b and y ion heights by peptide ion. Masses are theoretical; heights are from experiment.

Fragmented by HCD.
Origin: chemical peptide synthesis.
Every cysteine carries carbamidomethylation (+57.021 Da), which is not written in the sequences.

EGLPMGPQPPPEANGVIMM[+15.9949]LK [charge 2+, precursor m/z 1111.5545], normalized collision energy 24
147.113	58	y1
407.232	57	y3
528.249	75	b5
538.273	43	y4
585.270	156	b6
706.867	342	y13^2
810.381	478	b8
819.423	105	y15^2
847.934	218	y16^2
961.980	999	y18^2
1004.487	86	b10
1018.523	74	y19^2
1218.622	85	y11
1315.675	92	y12
1412.728	925	y13
1415.662	70	b14
1637.839	79	y15
1694.860	87	y16

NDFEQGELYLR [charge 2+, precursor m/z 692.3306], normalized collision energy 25
175.119	192	y1
230.077	814	b2
288.203	244	y2
377.146	818	b3
439.740	65	y7^2
451.266	360	y3
504.261	24	y8^2
506.188	321	b4
564.350	310	y4
577.796	172	y9^2
634.247	98	b5
635.309	19	y10^2
691.268	28	b6
693.393	140	y5
750.414	999	y6
820.311	42	b7
878.473	777	y7
933.395	28	b8
1007.516	636	y8
1096.458	20	b9
1154.584	313	y9
1209.542	7	b10
1269.611	18	y10

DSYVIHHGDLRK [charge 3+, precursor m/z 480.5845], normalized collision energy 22
147.113	23	y1
203.066	240	b2
363.206	36	y6^2
366.130	111	b3
416.298	64	y3
431.736	172	y7^2
465.198	56	b4
488.278	577	y8^2
512.728	25	b9^2
537.812	831	y9^2
619.344	999	y10^2
662.860	51	y11^2
725.405	27	y6

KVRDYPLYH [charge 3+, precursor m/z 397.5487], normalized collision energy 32
156.077	999	y1
250.153	16	b4^2
265.142	44	y4^2
319.140	196	y2
380.211	20	b6^2
432.224	62	y3
499.299	35	b4
529.277	50	y4
531.772	77	y8^2
662.362	30	b5
872.499	22	b7

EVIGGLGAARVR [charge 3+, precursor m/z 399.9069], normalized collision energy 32
175.119	195	y1
229.118	40	b2
274.187	19	y2
315.196	49	y6^2
371.738	37	y7^2
399.224	29	b4
400.248	207	y8^2
428.759	999	y9^2
485.301	403	y10^2
501.326	26	y4
534.835	10	y11^2
572.363	11	y5
629.384	70	y6
856.511	29	y9

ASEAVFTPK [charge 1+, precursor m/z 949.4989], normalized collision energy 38
147.113	231	y1
159.076	276	b2
244.166	999	y2
288.119	949	b3
345.213	261	y3
359.156	874	b4
458.225	177	b5
492.282	78	y4